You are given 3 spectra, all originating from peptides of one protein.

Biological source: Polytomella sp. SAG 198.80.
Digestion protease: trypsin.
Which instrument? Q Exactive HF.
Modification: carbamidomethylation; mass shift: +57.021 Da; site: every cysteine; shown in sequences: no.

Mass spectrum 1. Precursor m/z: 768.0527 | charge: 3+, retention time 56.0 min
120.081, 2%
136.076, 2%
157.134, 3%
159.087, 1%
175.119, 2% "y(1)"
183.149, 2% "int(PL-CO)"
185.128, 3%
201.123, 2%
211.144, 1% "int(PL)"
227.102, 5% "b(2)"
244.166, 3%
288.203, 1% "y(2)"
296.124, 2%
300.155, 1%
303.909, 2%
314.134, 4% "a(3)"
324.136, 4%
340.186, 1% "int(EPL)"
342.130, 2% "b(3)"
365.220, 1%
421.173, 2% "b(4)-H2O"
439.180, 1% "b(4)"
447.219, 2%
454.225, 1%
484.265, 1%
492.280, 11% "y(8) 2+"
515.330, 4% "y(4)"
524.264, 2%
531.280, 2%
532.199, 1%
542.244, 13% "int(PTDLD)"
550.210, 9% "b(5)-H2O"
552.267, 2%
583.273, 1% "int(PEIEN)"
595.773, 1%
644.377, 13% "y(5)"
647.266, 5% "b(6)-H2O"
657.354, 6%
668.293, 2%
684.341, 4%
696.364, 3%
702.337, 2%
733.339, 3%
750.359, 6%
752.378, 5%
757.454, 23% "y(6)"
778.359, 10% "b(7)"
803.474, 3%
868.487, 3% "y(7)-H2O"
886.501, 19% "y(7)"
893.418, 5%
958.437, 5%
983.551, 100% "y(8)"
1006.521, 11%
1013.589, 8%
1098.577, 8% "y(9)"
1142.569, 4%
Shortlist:
1) EPDPEPLPTDLDPEIENLIR (almost certain)

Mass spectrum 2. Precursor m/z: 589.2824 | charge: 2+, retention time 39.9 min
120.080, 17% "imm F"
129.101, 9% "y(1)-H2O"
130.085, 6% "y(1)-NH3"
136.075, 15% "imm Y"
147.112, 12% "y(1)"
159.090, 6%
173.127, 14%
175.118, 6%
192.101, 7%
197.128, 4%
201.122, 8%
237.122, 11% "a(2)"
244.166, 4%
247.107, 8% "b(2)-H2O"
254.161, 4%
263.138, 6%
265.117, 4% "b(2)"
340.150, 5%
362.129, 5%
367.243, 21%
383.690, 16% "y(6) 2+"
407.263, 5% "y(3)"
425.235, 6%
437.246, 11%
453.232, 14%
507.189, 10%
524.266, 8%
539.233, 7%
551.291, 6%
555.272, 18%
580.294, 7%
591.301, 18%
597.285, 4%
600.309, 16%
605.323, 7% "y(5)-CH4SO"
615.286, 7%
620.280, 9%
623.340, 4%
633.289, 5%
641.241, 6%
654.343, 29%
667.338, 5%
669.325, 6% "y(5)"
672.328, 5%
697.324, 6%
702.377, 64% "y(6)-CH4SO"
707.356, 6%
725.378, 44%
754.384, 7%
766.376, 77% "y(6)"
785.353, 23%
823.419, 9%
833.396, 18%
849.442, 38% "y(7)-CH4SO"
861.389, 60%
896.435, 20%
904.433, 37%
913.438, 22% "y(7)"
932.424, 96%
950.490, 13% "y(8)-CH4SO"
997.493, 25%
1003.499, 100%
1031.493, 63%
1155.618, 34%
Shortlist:
1) YTFPM[Oxidation]DFLK (almost certain)

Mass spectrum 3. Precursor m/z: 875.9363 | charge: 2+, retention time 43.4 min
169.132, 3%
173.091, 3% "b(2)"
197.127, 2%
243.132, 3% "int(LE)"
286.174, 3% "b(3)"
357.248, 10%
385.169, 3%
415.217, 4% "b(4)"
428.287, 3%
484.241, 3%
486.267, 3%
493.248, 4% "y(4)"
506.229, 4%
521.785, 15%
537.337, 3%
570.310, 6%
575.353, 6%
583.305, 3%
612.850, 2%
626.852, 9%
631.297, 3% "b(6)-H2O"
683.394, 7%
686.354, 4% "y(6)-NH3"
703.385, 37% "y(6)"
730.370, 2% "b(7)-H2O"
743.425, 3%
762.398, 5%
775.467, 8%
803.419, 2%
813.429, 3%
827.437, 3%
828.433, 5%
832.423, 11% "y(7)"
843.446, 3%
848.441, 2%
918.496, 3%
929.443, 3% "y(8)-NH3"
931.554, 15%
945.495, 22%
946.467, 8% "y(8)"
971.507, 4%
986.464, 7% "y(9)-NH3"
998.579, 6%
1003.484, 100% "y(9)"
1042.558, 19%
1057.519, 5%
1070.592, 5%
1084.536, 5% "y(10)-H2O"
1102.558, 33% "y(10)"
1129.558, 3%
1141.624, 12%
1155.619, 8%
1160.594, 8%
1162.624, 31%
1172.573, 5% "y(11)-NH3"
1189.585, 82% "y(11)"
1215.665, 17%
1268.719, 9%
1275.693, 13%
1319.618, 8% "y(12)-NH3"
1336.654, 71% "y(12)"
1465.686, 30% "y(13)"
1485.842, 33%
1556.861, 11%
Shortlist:
1) TALEFSVGNEPLGNFR (almost certain)

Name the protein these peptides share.
GMP phosphodiesterase delta subunit domain-containing protein (PPAR00522_LOCUS244, A0A7S0UIK8, Polytomella parva).

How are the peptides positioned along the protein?
EPDPEPLPTDLDPEIENLIR (57-76), YTFPMDFLK (80-88), TALEFSVGNEPLGNFR (94-109).

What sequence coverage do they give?
They account for 45 of the protein's 186 residues (24%).